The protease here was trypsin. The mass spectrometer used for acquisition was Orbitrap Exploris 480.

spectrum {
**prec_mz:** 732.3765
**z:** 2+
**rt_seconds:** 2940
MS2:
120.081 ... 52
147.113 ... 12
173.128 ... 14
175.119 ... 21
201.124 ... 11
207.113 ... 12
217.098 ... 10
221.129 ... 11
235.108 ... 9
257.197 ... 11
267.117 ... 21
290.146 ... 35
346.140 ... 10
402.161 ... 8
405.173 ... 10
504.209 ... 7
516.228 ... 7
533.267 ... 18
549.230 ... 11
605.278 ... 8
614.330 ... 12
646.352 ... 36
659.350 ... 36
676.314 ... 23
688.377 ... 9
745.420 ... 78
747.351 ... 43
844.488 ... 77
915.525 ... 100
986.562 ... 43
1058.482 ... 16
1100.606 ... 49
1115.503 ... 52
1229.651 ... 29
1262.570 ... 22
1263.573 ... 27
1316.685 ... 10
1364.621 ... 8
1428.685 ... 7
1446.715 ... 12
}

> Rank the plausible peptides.
1. FSENAAVVIKDDR - secure

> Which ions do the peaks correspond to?
120.081 imm F, 175.119 y1+, 207.113 a2+, 217.098 b2-H2O+, 235.108 b2+, 290.146 y2+, 346.140 b3-H2O+, 402.161 internal SENA, 405.173 y3+, 533.267 y4+, 549.230 b5+, 646.352 y5+, 745.420 y6+, 844.488 y7+, 915.525 y8+, 986.562 y9+, 1100.606 y10+, 1229.651 y11+, 1316.685 y12+

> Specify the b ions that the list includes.
b2 and b5.

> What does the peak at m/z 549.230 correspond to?
The ion b5+ accounts for m/z 549.230: the first 5 residues (FSENA), charge 1+.